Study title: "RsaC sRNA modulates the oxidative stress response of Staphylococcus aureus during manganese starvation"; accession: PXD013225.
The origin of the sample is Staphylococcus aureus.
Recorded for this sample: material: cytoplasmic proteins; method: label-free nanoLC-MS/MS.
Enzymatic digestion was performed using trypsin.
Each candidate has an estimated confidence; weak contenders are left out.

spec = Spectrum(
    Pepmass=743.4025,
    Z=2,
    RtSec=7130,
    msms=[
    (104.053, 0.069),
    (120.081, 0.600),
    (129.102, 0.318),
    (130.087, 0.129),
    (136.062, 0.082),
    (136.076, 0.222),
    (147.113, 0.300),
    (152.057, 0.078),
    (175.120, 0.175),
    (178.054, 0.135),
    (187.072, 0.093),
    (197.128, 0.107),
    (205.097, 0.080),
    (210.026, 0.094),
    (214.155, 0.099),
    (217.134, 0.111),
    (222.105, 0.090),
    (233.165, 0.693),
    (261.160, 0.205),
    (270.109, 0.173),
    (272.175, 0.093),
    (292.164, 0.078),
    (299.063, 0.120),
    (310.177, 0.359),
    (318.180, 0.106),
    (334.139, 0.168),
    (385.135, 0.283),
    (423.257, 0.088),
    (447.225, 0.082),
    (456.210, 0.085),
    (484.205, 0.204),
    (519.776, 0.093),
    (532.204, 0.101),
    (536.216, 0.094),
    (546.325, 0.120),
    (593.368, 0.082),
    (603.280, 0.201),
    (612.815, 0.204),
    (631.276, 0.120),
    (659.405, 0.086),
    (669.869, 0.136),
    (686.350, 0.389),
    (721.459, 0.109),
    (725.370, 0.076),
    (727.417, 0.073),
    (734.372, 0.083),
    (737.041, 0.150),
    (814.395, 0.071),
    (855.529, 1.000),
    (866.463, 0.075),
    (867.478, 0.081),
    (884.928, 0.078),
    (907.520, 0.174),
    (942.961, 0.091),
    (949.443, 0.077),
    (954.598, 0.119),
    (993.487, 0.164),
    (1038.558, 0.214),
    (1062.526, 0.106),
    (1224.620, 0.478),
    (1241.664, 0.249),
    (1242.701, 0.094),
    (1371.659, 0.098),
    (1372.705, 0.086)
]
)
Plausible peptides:
1) FPGDDVPVIAGSALK | 0.95
PTMs: none
Calculated mass: 1484.7875 Da
Mass error: +2.0 ppm
Bonds covered: 7 of 14
Protein's organism: Staphylococcus aureus
Termini: one end was not made by the enzyme
Order not fixed by the main ion series: G3-D5, P7-V8, A10-L14
Annotation:
mz,ion
147.11,y1+ +K
546.33,y6+
659.41,y7+ +I
855.53,y9+ +PV
954.60,y10+ +V
1241.66,y13+ +GDD
669.87,y14++ +P
532.20,b5+
631.28,b6+ +V
129.10,y1-H2O+
130.09,y1-NH3+
217.13,a2+
603.28,a6+
270.11,internal-PGD
385.14,internal-PGDD
484.21,internal-PGDDV
120.08,imm(F)
Probable second peptide in the scan: IFGEMADKGLIYK (2+, m/z 742.89): b2+ 261.16, y2+ 310.18, b3+ 318.18, b4+ 447.23, y5+ 593.37, y6+ 721.46, y8+ 907.52, b9+ 949.44, b10+ 1062.53